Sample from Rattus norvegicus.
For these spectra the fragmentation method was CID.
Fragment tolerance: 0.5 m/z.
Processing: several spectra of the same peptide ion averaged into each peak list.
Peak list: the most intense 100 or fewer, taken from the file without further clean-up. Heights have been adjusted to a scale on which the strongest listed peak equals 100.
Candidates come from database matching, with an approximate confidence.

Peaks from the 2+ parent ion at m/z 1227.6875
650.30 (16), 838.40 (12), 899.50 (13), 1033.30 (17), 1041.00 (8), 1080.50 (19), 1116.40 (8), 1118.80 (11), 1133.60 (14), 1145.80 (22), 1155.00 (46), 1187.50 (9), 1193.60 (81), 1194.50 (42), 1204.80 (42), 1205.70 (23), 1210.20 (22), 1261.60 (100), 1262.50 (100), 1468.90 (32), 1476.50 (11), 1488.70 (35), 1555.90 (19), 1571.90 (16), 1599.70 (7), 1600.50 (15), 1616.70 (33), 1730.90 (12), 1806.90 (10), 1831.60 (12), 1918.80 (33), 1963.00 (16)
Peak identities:
* 899.50 = y7
* 1133.60 = y9
* 1204.80 = y10
* 1261.60 = y11
* 1488.70 = y13
* 1616.70 = y14
* 838.40 = b9
* 1080.50 = b11
* 1193.60 = b12
* 1468.90 = b15
* 1555.90 = b16
* 1918.80 = b19
* 1116.40 = y9-17
* 1187.50 = y10-17
* 1599.70 = y14-17
* 1194.50 = b12 M+1
* 1205.70 = y10 M+1
* 1262.50 = y11 M+1
Putative IDs:
* LAAALAITLQNIGAM[+15.9949]SSYLYIIK (90%)
PTMs: oxidation on M15
Formula: C113H188N26O32S
Calculated monoisotopic mass: 2453.3604 Da
Explained intensity: 73%
Bonds covered: 9 of 22
From protein: Sodium-coupled neutral amino acid transporter 3 (Slc38a3, Q9JHZ9)
Location: 142-164
Organism: Rattus norvegicus
Order not fixed by the main ion series: L1-L9, S17-L19, Y20-K23